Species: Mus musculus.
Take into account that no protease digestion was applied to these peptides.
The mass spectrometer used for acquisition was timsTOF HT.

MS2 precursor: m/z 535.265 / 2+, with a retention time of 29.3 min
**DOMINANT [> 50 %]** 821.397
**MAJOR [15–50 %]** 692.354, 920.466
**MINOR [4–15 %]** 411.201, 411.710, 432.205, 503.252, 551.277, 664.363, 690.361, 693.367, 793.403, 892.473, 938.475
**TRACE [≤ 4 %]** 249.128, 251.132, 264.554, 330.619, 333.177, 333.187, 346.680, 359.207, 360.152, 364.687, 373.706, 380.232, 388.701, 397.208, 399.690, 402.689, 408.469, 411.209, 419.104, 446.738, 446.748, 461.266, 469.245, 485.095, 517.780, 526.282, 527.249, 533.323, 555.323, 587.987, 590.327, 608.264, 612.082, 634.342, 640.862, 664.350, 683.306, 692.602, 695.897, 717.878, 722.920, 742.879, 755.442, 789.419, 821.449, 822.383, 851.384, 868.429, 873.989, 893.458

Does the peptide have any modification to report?
No, none to report.

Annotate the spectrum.
y2 = 249.128, b6^2 = 346.680, b7-NH3^2 = 402.689, b7^2 = 411.201, b4 = 432.205, a6 = 664.363, b6 = 692.354, a7 = 793.403, b7 = 821.397, a8 = 892.473, b8 = 920.466, y8 = 938.475

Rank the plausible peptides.
MGSRFIEVM (probable)

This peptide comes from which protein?
RNA-binding protein 12B-A (Rbm12b1, Q80YR9), residues 217 to 225; it is shared, with other genes numbering 1.